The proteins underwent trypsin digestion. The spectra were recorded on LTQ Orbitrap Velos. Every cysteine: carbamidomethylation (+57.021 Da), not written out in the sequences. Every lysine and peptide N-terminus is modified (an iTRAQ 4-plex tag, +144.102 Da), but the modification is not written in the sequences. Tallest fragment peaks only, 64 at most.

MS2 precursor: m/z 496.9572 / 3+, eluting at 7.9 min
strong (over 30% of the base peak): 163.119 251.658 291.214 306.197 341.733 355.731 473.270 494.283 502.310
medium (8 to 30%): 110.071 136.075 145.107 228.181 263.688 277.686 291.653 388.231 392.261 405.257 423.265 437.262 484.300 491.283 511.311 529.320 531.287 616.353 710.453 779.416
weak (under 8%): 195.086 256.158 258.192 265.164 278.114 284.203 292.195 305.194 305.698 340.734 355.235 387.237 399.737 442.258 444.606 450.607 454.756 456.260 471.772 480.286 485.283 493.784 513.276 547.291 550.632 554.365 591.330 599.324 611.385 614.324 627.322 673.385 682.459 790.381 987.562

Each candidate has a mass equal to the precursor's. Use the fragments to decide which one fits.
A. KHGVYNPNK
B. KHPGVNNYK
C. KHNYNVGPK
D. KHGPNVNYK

A (KHGVYNPNK). The number of matched b and y ions is 15 for A, 3 for B, 4 for C and 5 for D.

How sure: secure
Labelled peaks:
110.071  immonium H
136.075  immonium Y
145.107  tag ion
195.086  int HG
251.658  y3++
277.686  b2++
278.114  int YN
291.214  y1
306.197  b3++
355.731  b4++
388.231  y2-NH3
405.257  y2
437.262  b5++
484.300  y3-H2O
485.283  y3-NH3
491.283  parent-NH3+++
494.283  b6++
502.310  y3
554.365  b2
599.324  y4-NH3
611.385  b3
616.353  y4
682.459  a4
710.453  b4
779.416  y5
987.562  b6